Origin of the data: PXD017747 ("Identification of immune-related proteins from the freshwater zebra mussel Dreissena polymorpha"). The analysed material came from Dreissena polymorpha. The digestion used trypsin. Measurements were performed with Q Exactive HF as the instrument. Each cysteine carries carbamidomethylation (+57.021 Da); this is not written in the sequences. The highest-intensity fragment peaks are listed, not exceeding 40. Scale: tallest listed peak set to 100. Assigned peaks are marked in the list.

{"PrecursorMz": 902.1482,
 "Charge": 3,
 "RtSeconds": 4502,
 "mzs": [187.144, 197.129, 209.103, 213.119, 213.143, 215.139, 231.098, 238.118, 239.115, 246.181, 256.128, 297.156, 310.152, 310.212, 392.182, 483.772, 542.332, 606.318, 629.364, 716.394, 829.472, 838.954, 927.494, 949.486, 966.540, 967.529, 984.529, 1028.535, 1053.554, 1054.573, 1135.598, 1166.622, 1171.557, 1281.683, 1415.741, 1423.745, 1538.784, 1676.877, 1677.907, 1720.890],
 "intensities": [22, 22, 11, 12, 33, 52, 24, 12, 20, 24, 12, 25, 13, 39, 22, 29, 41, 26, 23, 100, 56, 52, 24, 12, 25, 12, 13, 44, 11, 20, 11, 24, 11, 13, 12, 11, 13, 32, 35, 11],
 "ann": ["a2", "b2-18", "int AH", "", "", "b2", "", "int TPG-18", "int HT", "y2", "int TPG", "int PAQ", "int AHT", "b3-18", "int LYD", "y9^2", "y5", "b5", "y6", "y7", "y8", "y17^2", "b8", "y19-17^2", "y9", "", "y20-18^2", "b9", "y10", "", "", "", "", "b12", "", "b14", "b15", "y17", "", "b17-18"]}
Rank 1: LTLYDIAHTPGVAADLSHISSPAQVK
Estimated confidence: 99%
Formula: C121H194N32O38
Monoisotopic mass: 2703.4232 Da
Error: -0.2 ppm
Measured neutral mass: 2703.423 Da